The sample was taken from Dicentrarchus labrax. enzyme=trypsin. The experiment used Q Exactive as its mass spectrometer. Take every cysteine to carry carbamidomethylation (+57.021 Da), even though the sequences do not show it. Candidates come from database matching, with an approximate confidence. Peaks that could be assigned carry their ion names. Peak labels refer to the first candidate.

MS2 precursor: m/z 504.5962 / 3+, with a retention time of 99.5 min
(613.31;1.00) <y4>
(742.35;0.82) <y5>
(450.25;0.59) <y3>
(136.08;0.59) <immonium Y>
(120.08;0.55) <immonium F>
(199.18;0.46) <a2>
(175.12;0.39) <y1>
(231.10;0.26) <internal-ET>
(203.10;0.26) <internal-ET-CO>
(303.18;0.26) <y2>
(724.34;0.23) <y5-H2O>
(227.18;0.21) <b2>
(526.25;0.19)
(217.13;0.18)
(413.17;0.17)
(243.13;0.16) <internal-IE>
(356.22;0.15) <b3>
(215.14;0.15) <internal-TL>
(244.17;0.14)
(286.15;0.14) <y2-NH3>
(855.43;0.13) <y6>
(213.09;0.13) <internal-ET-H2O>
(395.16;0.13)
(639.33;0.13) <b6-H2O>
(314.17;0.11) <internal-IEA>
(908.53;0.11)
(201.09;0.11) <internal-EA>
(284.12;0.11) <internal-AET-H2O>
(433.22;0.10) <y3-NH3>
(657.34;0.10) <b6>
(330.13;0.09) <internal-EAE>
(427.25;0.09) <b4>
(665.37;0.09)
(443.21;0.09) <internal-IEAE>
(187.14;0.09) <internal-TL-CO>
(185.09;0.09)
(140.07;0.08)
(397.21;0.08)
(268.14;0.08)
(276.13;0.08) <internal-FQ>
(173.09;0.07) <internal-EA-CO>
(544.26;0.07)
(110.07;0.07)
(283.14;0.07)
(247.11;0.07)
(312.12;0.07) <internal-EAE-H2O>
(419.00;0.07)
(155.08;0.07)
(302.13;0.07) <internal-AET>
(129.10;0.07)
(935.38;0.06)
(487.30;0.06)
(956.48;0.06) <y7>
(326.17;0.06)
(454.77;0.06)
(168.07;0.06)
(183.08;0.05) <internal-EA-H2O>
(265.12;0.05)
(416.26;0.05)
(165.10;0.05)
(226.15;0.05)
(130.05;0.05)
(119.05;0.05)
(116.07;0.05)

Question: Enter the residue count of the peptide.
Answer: Peptide length = 12 residues.

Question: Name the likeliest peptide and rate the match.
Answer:
1. IIEAETLEYFQR	secure